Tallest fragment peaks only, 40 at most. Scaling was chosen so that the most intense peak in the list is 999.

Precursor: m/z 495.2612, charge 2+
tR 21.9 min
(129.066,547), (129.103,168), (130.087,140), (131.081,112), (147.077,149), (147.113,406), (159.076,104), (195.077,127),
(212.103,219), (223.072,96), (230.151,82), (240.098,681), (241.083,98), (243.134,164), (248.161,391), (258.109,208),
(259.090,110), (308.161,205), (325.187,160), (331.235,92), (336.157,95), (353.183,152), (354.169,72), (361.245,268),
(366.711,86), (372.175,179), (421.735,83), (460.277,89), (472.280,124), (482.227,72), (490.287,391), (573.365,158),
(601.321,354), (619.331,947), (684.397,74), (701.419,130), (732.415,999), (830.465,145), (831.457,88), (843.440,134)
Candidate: EQIEETIK (0.60); else EQEIETIK (0.15)
Two adjacent residues could be the other way round.
Neutral mass: 988.508 Da
Assigned peaks (top candidate):
y1 +K	147.113
y3 +TI	361.245
y4 +E	490.287
y5 +E	619.331
y6 +I	732.415
y6^2	366.711
b2 +EQ	258.109
y1-H2O	129.103
y1-NH3	130.087
y4-H2O	472.280
y5-H2O	601.321
y7-NH3	843.440
y7-H2O^2	421.735
b2-H2O	240.098
b2-NH3	241.083
b3-H2O	353.183
b3-NH3	354.169
b4-H2O	482.227
int(IE)	243.134
int(IEE)	372.175

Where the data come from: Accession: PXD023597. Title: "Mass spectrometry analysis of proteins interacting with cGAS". The sample originates from Homo sapiens. Experimental condition: strain: HEK293A; material: cell lysate immunoprecipitate; extract: S-protein agarose pull-down, SDS-PAGE gel slices, trypsin digest. The proteins underwent trypsin digestion. Instrument and fragmentation method: LTQ Orbitrap Elite, HCD.